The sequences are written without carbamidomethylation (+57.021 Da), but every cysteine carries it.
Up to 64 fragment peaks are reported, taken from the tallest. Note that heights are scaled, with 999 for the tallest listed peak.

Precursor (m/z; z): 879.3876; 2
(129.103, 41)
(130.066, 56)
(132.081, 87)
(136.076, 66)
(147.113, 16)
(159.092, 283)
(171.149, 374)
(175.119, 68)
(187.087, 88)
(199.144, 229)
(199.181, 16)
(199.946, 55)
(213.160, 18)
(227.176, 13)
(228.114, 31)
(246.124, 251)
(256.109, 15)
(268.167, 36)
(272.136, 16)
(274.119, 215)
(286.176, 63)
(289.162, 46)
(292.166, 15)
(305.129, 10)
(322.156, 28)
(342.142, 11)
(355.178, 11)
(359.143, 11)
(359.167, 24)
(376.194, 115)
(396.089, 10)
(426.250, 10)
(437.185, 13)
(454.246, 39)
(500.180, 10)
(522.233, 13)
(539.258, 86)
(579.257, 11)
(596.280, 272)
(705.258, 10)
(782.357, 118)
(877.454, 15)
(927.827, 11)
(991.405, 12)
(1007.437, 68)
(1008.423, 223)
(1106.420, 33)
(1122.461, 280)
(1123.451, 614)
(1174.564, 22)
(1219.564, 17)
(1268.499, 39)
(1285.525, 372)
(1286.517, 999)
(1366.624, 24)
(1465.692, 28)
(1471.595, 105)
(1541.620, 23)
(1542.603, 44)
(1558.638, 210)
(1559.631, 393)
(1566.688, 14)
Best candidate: VVSWYDN[Ammonia-loss]EWGYSNR
Conf.: moderate
Measured neutral mass: 1756.761 Da
Peak labels: 136.08 = immonium Y, 159.09 = immonium W, 171.15 = a2, 175.12 = y1, 199.14 = b2, 246.12 = internal SW-CO, 256.11 = internal SW-H2O, 268.17 = b3-H2O, 272.14 = y2-NH3, 274.12 = internal SW, 286.18 = b3, 289.16 = y2, 359.17 = y3-NH3, 376.19 = y3, 437.19 = internal SWY, 454.25 = b4-H2O, 522.23 = y4-NH3, 539.26 = y4, 579.26 = y5-NH3, 596.28 = y5, 782.36 = y6, 1008.42 = y8, 1106.42 = y9-NH3, 1123.45 = y9, 1268.50 = y10-H2O, 1286.52 = y10, 1541.62 = y12-H2O, 1542.60 = y12-NH3, 1559.63 = y12

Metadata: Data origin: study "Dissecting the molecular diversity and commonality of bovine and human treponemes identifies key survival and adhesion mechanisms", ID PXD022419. Sample conditions: organism: Treponema phagedenis; material: cell pellet. Digested with trypsin. The instrument in this experiment was Q Exactive.